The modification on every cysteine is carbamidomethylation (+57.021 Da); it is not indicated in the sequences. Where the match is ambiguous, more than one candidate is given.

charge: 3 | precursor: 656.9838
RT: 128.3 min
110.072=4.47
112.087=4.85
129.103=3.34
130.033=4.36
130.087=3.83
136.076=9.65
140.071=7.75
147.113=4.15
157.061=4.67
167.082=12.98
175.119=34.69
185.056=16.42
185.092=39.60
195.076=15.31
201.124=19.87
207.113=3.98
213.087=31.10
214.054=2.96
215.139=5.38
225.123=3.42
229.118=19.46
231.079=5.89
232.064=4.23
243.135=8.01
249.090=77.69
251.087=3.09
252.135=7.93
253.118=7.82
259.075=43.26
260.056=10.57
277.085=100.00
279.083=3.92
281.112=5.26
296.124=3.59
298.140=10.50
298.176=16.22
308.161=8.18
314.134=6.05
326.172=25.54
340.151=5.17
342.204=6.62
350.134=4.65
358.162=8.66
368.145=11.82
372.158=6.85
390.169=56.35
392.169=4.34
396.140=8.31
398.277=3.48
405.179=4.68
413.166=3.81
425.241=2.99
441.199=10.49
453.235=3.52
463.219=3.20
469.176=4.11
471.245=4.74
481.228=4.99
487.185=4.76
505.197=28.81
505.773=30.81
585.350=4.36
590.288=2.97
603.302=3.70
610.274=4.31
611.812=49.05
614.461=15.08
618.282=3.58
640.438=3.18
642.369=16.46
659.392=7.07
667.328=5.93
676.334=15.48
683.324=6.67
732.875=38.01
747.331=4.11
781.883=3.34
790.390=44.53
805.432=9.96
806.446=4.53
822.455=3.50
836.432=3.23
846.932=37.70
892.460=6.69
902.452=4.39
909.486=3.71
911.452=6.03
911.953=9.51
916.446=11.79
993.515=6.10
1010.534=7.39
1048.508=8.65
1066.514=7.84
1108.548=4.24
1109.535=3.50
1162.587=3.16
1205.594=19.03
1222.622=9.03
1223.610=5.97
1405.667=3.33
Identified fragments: 175.119 (y1 +R), 659.392 (y6), 822.455 (y7 +Y), 909.486 (y8 +S), 1010.534 (y9 +T), 505.773 (y9(2+)), 1222.622 (y11 +PD), 611.812 (y11(2+)), 676.334 (y12(2+) +E), 732.875 (y13(2+) +L), 790.390 (y14(2+) +D), 846.932 (y15(2+) +L), 911.452 (y16(2+) +E), 277.085 (b2 +M[Oxidation]E), 390.169 (b3 +L), 505.197 (b4 +D), 618.282 (b5 +L), 585.350 (y5-NH3), 642.369 (y6-NH3), 805.432 (y7-NH3), 892.460 (y8-NH3), 993.515 (y9-NH3), 1108.548 (y10-NH3), 1205.594 (y11-NH3), 603.302 (y11-NH3(2+)), 667.328 (y12-H2O(2+)), 781.883 (y14-NH3(2+)), 902.452 (y16-H2O(2+)), 213.087 (b2-CH4SO), 259.075 (b2-H2O), 326.172 (b3-CH4SO), 372.158 (b3-H2O), 441.199 (b4-CH4SO), 487.185 (b4-H2O), 683.324 (b6-CH4SO), 249.090 (a2), 590.288 (a5), 201.124 (LD-CO internal), 215.139 (TL internal), 225.123 (EL-H2O internal), 229.118 (LD internal), 243.135 (EL internal), 296.124 (PDT-H2O internal), 314.134 (PDT internal), 340.151 (ELD-H2O internal), 342.204 (LDL internal), 358.162 (ELD internal), 471.245 (ELDL internal), 112.087 (imm(R-NH3)), 136.076 (imm(Y)), 911.953 (y16(2+) iso1)
Proposed sequence: M[Oxidation]ELDLEPDTSYGGTLRR
P(correct): 99%
Modified residues: oxidation on M1 | Molecular formula: C82H133N23O31S | Monoisotopic mass: 1967.9259 Da | Mass error: +1.9 ppm | Matched intensity: 72% | Measured neutral mass: 1967.930 Da | Residues whose order the peaks leave open: P7-D8, G12-R16

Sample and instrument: In terms of species, the sample is from Homo sapiens. Protease for the digest: trypsin. Acquired with HCD fragmentation.